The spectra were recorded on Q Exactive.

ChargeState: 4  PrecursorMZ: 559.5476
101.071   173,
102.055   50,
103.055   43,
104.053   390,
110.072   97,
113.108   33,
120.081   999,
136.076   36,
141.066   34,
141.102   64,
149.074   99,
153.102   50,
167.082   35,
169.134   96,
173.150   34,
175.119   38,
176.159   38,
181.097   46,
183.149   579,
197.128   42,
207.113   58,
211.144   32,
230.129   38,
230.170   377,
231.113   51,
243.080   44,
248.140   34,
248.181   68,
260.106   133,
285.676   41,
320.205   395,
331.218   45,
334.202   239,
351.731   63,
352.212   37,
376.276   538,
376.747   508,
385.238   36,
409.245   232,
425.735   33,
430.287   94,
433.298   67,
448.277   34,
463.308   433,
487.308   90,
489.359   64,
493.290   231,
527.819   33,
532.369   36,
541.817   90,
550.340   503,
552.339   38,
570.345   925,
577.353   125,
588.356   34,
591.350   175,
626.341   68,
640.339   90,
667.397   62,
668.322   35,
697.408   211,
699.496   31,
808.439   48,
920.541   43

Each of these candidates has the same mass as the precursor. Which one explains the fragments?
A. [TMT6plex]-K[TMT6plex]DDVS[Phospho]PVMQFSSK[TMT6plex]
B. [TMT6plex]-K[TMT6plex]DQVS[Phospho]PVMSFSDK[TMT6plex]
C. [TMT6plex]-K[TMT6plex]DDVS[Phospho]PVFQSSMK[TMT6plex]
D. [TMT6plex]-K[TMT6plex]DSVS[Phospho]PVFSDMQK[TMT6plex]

Best fit: A
A count of matched b and y ions gives 7 for A, 2 for B, 4 for C and 3 for D.

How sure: 99%
Fragment annotation:
immonium Q 101.071
immonium M 104.053
immonium F 120.081
internal-PV-CO 169.134
internal-PV 197.128
tag ion 230.170
internal-VM 231.113
internal-MQ 260.106
b_2++ 351.731
y_1 376.276
b_3++ 409.245
y_2 463.308
b_5-H3PO4++ 493.290
b_6-H3PO4++ 541.817
y_3 550.340
b_7-H3PO4++ 591.350
b_7++ 640.339
y_4 697.408
y_5-NH3 808.439